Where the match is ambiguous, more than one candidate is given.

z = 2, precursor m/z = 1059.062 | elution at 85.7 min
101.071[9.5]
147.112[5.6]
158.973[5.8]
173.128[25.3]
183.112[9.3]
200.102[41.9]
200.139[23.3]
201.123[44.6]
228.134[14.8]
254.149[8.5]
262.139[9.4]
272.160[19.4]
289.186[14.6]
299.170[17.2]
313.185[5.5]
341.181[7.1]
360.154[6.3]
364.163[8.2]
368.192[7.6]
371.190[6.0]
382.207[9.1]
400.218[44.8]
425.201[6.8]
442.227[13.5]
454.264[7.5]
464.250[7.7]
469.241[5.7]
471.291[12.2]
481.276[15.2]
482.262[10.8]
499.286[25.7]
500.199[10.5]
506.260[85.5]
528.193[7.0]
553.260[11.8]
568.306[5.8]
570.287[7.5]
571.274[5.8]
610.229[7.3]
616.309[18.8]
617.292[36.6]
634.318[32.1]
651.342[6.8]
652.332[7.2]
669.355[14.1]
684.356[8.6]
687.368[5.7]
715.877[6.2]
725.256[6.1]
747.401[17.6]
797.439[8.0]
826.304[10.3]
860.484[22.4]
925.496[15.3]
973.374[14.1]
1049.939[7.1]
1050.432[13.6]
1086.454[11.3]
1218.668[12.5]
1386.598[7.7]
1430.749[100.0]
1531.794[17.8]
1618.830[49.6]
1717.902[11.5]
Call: SIAQVSTPDGSTILIQPFDK (prob. 99%)
Modified residues: none
Molecular formula: C94H153N23O32
Calculated monoisotopic mass: 2116.1052 Da
Share of listed intensity explained: 76%
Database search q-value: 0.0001
Stretches of unproven order: S1-I2, P8-D9, G10-I13, P17-F18
Annotated peaks:
101.071[9.5] = imm Q
147.112[5.6] = y1
158.973[5.8] = ?
173.128[25.3] = a2
183.112[9.3] = b2-H2O
200.102[41.9] = AQ internal
200.139[23.3] = QV-CO internal
201.123[44.6] = b2
228.134[14.8] = QV internal
254.149[8.5] = b3-H2O
262.139[9.4] = y2
272.160[19.4] = b3
289.186[14.6] = ?
299.170[17.2] = AQV internal
313.185[5.5] = IAQ internal
341.181[7.1] = ?
360.154[6.3] = PFD internal
364.163[8.2] = ?
368.192[7.6] = ?
371.190[6.0] = ?
382.207[9.1] = b4-H2O
400.218[44.8] = b4
425.201[6.8] = ?
442.227[13.5] = ?
454.264[7.5] = ?
464.250[7.7] = ?
469.241[5.7] = ?
471.291[12.2] = a5
481.276[15.2] = b5-H2O
482.262[10.8] = b5-NH3
499.286[25.7] = b5
500.199[10.5] = ?
506.260[85.5] = y4
528.193[7.0] = ?
553.260[11.8] = ?
568.306[5.8] = b6-H2O
570.287[7.5] = ?
571.274[5.8] = PDGSTI internal
610.229[7.3] = ?
616.309[18.8] = y5-H2O
617.292[36.6] = y5-NH3
634.318[32.1] = y5
651.342[6.8] = ?
652.332[7.2] = ?
669.355[14.1] = b7-H2O
684.356[8.6] = ?
687.368[5.7] = b7
715.877[6.2] = y13^2
725.256[6.1] = ?
747.401[17.6] = y6
797.439[8.0] = ?
826.304[10.3] = ?
860.484[22.4] = y7
925.496[15.3] = ?
973.374[14.1] = ?
1049.939[7.1] = ?
1050.432[13.6] = ?
1086.454[11.3] = ?
1218.668[12.5] = y11
1386.598[7.7] = ?
1430.749[100.0] = y13
1531.794[17.8] = y14
1618.830[49.6] = y15
1717.902[11.5] = y16

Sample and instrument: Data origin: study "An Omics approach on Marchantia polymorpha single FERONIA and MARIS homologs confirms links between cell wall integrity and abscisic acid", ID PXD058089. Sample organism: Marchantia polymorpha. Sample details: run type: fraction series; material: thallus with rhizoids; pooled conditions: Tak-1, Tak-2, Mpfer-1, Mpmri-1; extract: strong cation exchange fractionation; fraction: SCX fraction 5. Protease for the digest: trypsin. Recorded with HCD fragmentation (instrument: Q Exactive Plus).